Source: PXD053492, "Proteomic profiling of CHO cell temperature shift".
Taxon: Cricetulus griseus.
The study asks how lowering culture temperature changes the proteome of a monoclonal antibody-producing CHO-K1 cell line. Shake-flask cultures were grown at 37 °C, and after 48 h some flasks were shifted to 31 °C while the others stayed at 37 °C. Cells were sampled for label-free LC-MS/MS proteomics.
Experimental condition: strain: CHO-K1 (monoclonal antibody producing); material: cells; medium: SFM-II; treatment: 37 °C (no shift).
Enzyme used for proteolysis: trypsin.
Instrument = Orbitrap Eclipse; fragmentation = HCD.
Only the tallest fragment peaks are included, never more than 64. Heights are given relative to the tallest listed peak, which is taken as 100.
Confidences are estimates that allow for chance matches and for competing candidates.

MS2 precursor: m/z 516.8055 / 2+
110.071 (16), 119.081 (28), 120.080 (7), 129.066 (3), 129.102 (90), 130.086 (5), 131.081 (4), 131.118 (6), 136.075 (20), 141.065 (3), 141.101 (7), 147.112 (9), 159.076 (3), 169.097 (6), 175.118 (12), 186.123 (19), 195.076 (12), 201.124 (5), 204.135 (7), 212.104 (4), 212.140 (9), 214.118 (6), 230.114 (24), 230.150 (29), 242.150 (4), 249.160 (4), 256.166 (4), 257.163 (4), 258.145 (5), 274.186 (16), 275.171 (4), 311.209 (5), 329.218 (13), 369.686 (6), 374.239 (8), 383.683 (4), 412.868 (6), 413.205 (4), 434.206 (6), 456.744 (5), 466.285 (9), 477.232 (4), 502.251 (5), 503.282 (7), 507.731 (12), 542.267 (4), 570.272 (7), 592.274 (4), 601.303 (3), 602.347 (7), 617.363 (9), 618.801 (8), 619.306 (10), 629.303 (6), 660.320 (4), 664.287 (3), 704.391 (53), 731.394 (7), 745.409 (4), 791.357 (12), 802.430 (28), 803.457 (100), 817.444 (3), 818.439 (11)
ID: TKVSSLIER
Assignment confidence: high
Alternatives: none found
Modified residues: none | Explained intensity: 33% | Backbone bonds with an ion: 6 of 8 | Order taken from the database: L6-E8
Fragment assignments: 175.118 (y1), 212.140 (b2-H2O), 230.150 (b2), 311.209 (b3-H2O), 329.218 (b3), 466.285 (y8++), 503.282 (b5), 617.363 (y5), 704.391 (y6), 803.457 (y7)